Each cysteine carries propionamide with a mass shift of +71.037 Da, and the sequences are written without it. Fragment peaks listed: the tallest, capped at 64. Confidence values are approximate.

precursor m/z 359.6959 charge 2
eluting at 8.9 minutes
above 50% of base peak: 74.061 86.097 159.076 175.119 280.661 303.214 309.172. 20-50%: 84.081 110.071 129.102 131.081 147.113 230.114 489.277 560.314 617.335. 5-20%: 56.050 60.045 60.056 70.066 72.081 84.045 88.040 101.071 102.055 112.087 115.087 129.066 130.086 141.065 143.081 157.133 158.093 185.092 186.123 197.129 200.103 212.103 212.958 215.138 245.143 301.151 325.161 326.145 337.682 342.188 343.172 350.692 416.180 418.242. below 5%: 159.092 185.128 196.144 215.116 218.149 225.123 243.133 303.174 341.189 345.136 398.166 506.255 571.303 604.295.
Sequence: TGAADRK
Match confidence: likely
Peaks accounted for: 74.061 a1; 84.081 imm K-17; 88.040 imm D; 101.071 int GA-28; 112.087 imm R-17; 115.087 int AA-28; 129.066 int GA; 129.102 y1-18; 130.086 y1-17; 131.081 a2; 141.065 b2-18; 143.081 int AA; 147.113 y1; 159.076 b2; 200.103 int GAA; 212.103 b3-18; 230.114 b3; 245.143 y4^2; 280.661 y5^2; 301.151 b4; 303.214 y2; 309.172 y6^2; 343.172 int ADR; 350.692 precursor-18^2; 398.166 b5-18; 416.180 b5; 418.242 y3; 489.277 y4; 560.314 y5; 617.335 y6

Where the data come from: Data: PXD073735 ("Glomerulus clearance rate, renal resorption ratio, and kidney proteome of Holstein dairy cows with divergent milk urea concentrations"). Organism: Bos taurus. Recorded for this sample: strain: German Holstein; material: kidney cortex and medulla; medium: total mixed ration, 15% crude protein. Proteins were subjected to digestion with trypsin. Measurements were performed with Q Exactive HF as the instrument.